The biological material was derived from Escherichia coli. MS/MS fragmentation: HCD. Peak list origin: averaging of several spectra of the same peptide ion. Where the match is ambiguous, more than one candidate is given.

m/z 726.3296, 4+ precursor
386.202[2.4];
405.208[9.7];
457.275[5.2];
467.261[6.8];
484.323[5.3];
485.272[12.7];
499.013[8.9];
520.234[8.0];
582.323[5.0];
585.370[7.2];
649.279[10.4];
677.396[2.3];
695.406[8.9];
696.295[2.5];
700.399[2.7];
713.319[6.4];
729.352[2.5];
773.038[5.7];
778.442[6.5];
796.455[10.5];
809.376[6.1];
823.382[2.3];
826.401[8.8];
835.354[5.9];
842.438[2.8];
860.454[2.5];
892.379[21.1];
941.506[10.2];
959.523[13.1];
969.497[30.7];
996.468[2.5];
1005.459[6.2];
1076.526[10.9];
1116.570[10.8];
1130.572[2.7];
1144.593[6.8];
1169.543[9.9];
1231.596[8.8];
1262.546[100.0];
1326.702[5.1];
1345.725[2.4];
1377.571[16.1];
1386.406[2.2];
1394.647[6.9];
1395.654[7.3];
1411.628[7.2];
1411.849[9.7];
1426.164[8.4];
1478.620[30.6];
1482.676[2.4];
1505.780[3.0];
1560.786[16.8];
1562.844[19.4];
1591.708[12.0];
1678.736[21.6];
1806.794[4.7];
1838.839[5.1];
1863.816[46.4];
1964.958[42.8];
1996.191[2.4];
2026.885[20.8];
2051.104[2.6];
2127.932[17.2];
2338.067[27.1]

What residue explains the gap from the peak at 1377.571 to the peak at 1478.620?
For a gap of 101.049, the match is threonine (T), with residue mass 101.048.

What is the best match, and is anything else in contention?
* IVGSQPLTYGQS[Phospho]ITDPC[Carbamidomethyl]LGWEDTER (90%)
* IVGSQPLTYGQSIT[Phospho]DPC[Carbamidomethyl]LGWEDTER (5%)
Same sequence; the site is what is uncertain.

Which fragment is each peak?
| m/z | ion |
|---|---|
| 1262.546 | y10 |
| 1478.620 | y12 |
| 892.379 | y7 |
| 1377.571 | y11 |
| 959.523 | b9 |
| 485.272 | b5 |
| 1591.708 | y13 |
| 796.455 | b8 |
| 649.279 | y5 |
| 941.506 | b9-H2O |
| 405.208 | y3 |
| 695.406 | b7 |
| 520.234 | y4 |
| 1144.593 | b11 |
| 467.261 | b5-H2O |
| 778.442 | b8-H2O |
| 1005.459 | y8 |
| 835.354 | y6 |
| 457.275 | a5 |
| 1326.702 | b13-H3PO4 |
| 582.323 | b6 |
| 677.396 | b7-H2O |

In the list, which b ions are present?
b5, b6, b7, b8, b9 and b11.

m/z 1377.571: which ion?
What appears at m/z 1377.571 is y11, namely the last 11 residues (DPCLGWEDTER), charge 1+.

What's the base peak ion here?
m/z 1262.546 is due to y10, that is, the last 10 residues (PCLGWEDTER), charge 1+.